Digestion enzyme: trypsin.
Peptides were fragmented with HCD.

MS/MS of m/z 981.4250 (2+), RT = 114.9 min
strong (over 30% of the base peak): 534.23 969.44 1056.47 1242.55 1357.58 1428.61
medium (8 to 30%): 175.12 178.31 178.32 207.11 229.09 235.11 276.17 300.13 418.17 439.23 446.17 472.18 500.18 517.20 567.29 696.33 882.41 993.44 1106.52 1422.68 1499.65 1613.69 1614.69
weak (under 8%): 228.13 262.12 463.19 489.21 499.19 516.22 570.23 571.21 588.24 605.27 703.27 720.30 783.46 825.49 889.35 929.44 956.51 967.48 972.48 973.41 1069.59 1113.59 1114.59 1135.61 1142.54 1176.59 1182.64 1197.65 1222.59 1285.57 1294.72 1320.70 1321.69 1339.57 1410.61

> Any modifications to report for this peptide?
No reportable modification.

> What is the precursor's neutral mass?
Neutral mass = 2 × (m/z − 1.00728) = 1960.835 Da.

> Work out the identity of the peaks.
1056.47	y8
1428.61	y11
1357.58	y10
1242.55	y9
969.44	y7
534.23	b5
1499.65	y12
882.41	y6
567.29	y4
207.11	a2
696.33	y5
439.23	y3
517.20	b5-NH3
300.13	int NNA
1614.69	y13 isotope
229.09	int NN
175.12	y1
1613.69	y13
235.11	b2
276.17	y2
446.17	b4-NH3
463.19	b4
516.22	b5-H2O
703.27	b7-NH3
720.30	b7
1410.61	y11-H2O
588.24	b6-NH3
889.35	b8-NH3
1339.57	y10-H2O
605.27	b6
262.12	int FN

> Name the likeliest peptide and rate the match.
SFNNAADWSSWEQYTR (confidence 0.99)